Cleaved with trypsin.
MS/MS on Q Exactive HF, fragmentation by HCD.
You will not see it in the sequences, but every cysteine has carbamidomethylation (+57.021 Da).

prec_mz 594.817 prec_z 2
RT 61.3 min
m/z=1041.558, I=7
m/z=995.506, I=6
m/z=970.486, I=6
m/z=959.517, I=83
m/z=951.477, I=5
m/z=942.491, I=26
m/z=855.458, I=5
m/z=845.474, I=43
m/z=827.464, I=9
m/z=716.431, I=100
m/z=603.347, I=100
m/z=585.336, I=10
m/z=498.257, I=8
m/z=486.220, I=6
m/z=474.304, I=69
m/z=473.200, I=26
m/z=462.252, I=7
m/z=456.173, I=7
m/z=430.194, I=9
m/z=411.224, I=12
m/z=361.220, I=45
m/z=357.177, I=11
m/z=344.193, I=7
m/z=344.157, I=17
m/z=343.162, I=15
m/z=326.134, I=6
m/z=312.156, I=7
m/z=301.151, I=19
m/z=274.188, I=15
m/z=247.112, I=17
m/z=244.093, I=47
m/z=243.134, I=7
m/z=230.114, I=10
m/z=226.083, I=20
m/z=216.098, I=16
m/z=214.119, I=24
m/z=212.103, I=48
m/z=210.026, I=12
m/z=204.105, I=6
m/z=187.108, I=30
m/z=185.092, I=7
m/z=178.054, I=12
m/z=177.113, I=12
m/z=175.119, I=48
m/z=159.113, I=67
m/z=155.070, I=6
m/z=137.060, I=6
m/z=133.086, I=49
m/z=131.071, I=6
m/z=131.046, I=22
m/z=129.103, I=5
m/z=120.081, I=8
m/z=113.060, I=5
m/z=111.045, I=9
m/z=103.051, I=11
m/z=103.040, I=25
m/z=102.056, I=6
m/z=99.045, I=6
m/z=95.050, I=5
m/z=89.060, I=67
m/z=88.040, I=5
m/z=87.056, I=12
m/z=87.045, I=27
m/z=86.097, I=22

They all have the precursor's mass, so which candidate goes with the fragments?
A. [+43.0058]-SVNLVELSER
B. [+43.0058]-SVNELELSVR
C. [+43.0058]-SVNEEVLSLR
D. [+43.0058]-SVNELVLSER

B

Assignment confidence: 90%
Peak identities: {"y1 +R": 175.119, "y2 +V": 274.188, "y3 +S": 361.220, "y4 +L": 474.304, "y5 +E": 603.347, "y6 +L": 716.431, "y7 +E": 845.474, "y8 +N": 959.517, "b1 +[+43.0058]-S": 131.046, "b2 +V": 230.114, "b3 +N": 344.157, "b4 +E": 473.200, "y3-NH3": 344.193, "y5-H2O": 585.336, "y7-H2O": 827.464, "y8-NH3": 942.491, "y9-NH3": 1041.558, "b2-H2O": 212.103, "b4-NH3": 456.173, "a1": 103.051, "int SV-CO": 159.113, "int SV": 187.108, "int VN": 214.119, "int NE-CO": 216.098, "int NE-H2O": 226.083, "int EL": 243.134, "int NE": 244.093, "int VNE": 343.162, "int NEL": 357.177, "int NELE": 486.220, "Imm-L/I": 86.097, "Imm-N": 87.056, "Imm-E": 102.056}